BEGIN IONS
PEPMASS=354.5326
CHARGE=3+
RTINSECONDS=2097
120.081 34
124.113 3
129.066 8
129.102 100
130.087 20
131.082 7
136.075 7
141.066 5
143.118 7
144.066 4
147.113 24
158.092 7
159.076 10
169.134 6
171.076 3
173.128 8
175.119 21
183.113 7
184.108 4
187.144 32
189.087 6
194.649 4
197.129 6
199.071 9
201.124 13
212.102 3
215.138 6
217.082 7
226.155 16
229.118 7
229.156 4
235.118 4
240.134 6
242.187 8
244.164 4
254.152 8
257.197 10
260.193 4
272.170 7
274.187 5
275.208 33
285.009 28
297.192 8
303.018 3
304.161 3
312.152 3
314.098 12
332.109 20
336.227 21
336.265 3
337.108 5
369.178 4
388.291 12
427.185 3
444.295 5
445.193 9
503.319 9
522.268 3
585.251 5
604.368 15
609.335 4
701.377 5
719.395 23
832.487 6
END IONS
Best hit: AGTLDTDIKK
Probability correct: 99%
Competing matches: none close
Molecular formula: C45H80N12O17 | Explained intensity: 45% | Cleavages seen: 8 of 9 | Measured neutral mass: 1060.576 Da | Stretches of unproven order: A1-G2
Matched peaks:
- 129.102: y1-H2O
- 275.208: y2
- 147.113: y1
- 719.395: y6
- 130.087: y1-NH3
- 332.109: internal-DTD
- 604.368: y5
- 388.291: y3
- 314.098: internal-DTD-H2O
- 257.197: y2-H2O
- 503.319: y4
- 445.193: internal-LDTD
- 129.066: b2
- 832.487: y7
- 701.377: y6-H2O
- 194.649: y3++
- 212.102: b3-H2O

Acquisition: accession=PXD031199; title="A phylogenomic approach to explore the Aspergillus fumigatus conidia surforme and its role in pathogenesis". Digestion: trypsin. Run on Q Exactive HF.